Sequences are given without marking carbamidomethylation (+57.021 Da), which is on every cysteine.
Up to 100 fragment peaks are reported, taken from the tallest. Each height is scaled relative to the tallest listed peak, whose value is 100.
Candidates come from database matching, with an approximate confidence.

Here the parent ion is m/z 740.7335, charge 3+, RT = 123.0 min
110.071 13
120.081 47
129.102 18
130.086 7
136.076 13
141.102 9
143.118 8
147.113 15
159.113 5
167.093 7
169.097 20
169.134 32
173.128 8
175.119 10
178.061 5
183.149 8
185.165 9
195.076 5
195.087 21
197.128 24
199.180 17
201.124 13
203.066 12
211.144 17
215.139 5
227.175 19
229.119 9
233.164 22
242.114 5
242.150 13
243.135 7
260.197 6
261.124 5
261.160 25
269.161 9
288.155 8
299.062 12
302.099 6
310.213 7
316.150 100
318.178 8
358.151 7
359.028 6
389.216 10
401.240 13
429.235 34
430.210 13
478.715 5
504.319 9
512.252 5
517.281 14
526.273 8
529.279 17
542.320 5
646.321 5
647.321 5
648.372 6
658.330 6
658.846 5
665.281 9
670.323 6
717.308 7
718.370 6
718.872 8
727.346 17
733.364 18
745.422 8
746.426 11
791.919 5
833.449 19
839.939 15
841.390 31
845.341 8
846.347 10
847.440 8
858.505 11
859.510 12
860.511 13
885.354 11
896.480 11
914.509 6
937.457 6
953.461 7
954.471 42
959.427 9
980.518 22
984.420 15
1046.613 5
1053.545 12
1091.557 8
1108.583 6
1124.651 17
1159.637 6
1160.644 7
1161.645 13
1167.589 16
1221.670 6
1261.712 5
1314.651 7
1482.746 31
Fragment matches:
147.113 y1
261.160 y2
318.178 y3
389.216 y4
526.273 y5
670.323 y7
727.346 y8
841.390 y9
954.471 y10
1053.545 y11
1167.589 y12
1314.651 y13
1482.746 y15
839.939 y17(2+)
896.480 y18(2+)
203.066 b2
316.150 b3
429.235 b4
542.320 b5
980.518 b20(2+)
129.102 y1-H2O
130.086 y1-NH3
937.457 y10-NH3
733.364 y15-NH3(2+)
288.155 a3
401.240 a4
141.102 internal PA-CO
169.097 internal PA
169.134 internal PV-CO
183.149 internal LP-CO
197.128 internal PV
199.180 internal LI-CO
201.124 internal DL-CO
211.144 internal LP
227.175 internal LI
229.119 internal DL
310.213 internal LPV
430.210 internal PAFN
529.279 internal PAFNV
110.071 imm(H)
120.081 imm(F)
First choice: SDLILPVPAFNVINGGSHAGNK
How sure: 0.99
Mods: none
Elemental formula: C99H158N28O30
Theoretical neutral mass: 2219.1699 Da
Mass error: +4.0 ppm
Share of listed intensity explained: 60%
Cleavages seen: 17 of 21
Source protein: phosphopyruvate hydratase (ENO2, A6QR19)
Protein positions: 141-162
Organism: Bos taurus
Precursor neutral mass: 2219.179 Da
Residues the ladder does not order: S1-D2, P6-V7, P8-A9, G16-S17

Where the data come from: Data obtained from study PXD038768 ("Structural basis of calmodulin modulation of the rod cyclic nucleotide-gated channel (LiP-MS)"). The sample was prepared from Bos taurus. Sample conditions: material: rod outer segment membranes. The enzyme used for digestion was trypsin. Peptides were fragmented with HCD and the spectra were recorded on Orbitrap Exploris 480.